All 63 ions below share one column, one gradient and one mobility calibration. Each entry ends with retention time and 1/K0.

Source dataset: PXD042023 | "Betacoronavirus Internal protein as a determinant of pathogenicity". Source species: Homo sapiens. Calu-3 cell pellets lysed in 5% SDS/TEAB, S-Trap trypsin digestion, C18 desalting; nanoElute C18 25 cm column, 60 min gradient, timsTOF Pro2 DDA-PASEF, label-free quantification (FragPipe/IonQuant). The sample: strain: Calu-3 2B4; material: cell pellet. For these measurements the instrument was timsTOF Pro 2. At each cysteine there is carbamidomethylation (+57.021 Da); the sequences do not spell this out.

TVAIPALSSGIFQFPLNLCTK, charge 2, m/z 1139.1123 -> 1/K0 1.292, RT 55.7 min
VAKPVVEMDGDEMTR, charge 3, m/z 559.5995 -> 1/K0 0.832, RT 25.3 min
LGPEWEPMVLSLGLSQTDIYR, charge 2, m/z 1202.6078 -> 1/K0 1.291, RT 54.7 min
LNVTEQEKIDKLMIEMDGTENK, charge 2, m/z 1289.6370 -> 1/K0 1.344, RT 38.9 min
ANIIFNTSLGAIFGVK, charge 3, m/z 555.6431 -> 1/K0 0.848, RT 53.2 min
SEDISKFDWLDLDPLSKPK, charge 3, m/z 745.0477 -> 1/K0 1.006, RT 47.5 min
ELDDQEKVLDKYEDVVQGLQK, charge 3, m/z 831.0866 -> 1/K0 0.978, RT 41.7 min
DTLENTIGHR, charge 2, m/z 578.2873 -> 1/K0 0.882, RT 18.8 min
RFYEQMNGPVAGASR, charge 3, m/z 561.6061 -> 1/K0 0.855, RT 23.2 min
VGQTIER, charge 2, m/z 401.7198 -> 1/K0 0.738, RT 9.6 min
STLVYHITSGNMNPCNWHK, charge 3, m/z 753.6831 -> 1/K0 0.919, RT 33.7 min
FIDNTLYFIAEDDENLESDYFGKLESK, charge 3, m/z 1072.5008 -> 1/K0 1.092, RT 53.5 min
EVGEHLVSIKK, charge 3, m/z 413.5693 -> 1/K0 0.712, RT 16.6 min
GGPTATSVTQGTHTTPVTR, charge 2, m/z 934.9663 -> 1/K0 1.188, RT 18.7 min
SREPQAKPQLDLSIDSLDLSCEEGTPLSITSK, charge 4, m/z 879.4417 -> 1/K0 0.946, RT 45.1 min
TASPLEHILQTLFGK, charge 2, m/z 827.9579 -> 1/K0 1.105, RT 55.5 min
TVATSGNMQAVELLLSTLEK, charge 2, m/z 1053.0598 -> 1/K0 1.235, RT 55.1 min
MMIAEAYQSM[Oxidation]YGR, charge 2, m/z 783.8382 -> 1/K0 1.040, RT 32.6 min
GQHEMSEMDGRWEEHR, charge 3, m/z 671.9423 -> 1/K0 0.852, RT 16.6 min
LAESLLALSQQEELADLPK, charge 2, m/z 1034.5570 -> 1/K0 1.328, RT 48.2 min
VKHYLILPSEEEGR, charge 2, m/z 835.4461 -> 1/K0 1.047, RT 24.5 min
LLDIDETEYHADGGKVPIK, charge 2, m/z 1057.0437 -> 1/K0 1.227, RT 33.5 min
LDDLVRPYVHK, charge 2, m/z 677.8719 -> 1/K0 0.990, RT 23.7 min
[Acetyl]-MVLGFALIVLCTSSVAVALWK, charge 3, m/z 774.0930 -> 1/K0 0.954, RT 47.3 min
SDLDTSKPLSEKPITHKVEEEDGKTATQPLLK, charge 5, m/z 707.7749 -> 1/K0 0.959, RT 27.0 min
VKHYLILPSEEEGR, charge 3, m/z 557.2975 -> 1/K0 0.842, RT 24.5 min
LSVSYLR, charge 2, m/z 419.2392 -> 1/K0 0.785, RT 27.4 min
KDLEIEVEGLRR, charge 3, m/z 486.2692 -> 1/K0 0.798, RT 26.7 min
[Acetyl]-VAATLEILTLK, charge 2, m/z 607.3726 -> 1/K0 0.921, RT 48.5 min
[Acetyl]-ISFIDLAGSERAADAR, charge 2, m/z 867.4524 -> 1/K0 1.089, RT 35.1 min
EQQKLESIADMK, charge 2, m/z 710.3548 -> 1/K0 0.967, RT 23.4 min
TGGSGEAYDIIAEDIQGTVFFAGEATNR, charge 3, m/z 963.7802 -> 1/K0 1.062, RT 54.7 min
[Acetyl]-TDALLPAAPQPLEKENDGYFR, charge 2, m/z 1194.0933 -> 1/K0 1.286, RT 45.9 min
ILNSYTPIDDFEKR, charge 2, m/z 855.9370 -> 1/K0 1.152, RT 36.1 min
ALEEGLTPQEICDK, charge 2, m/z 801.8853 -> 1/K0 1.055, RT 32.3 min
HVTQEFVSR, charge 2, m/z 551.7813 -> 1/K0 0.855, RT 13.3 min
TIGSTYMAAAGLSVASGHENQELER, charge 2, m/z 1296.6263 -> 1/K0 1.541, RT 38.1 min
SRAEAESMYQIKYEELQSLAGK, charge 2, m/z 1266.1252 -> 1/K0 1.320, RT 37.3 min
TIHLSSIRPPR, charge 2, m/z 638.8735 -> 1/K0 0.920, RT 21.3 min
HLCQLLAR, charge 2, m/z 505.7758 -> 1/K0 0.858, RT 20.0 min
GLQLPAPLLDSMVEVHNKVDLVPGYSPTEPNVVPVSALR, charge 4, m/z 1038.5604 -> 1/K0 1.161, RT 52.8 min
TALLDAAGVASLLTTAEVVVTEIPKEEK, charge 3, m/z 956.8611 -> 1/K0 1.160, RT 58.5 min
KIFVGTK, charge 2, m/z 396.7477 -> 1/K0 0.750, RT 10.7 min
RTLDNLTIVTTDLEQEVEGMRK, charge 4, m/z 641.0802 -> 1/K0 0.894, RT 47.3 min
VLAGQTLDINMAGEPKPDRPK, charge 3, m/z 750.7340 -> 1/K0 0.969, RT 30.9 min
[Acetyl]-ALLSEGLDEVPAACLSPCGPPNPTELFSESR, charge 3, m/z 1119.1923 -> 1/K0 1.111, RT 57.2 min
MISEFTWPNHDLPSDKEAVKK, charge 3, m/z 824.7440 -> 1/K0 0.981, RT 33.0 min
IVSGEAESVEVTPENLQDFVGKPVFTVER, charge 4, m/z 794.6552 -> 1/K0 1.022, RT 47.9 min
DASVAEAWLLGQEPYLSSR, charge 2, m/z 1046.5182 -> 1/K0 1.202, RT 50.8 min
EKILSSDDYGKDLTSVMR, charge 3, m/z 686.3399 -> 1/K0 0.951, RT 35.6 min
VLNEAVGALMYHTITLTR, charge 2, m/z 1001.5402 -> 1/K0 1.292, RT 46.7 min
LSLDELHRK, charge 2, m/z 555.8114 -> 1/K0 0.889, RT 18.7 min
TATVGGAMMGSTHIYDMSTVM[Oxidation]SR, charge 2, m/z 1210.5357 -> 1/K0 1.408, RT 37.1 min
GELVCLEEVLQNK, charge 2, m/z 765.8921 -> 1/K0 1.058, RT 38.2 min
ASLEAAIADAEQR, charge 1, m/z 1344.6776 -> 1/K0 1.498, RT 35.1 min
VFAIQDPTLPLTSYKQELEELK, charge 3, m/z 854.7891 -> 1/K0 1.010, RT 49.1 min
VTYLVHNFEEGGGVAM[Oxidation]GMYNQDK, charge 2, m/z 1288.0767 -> 1/K0 1.324, RT 37.3 min
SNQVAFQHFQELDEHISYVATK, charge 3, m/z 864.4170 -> 1/K0 1.029, RT 38.8 min
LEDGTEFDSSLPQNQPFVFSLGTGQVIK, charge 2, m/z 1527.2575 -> 1/K0 1.433, RT 51.4 min
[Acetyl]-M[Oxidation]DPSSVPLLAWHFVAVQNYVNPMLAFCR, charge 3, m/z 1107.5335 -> 1/K0 1.080, RT 56.2 min
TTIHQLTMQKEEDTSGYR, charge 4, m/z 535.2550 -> 1/K0 0.827, RT 21.1 min
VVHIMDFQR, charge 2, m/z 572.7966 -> 1/K0 0.931, RT 27.9 min
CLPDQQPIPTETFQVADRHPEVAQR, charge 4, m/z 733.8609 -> 1/K0 0.992, RT 35.0 min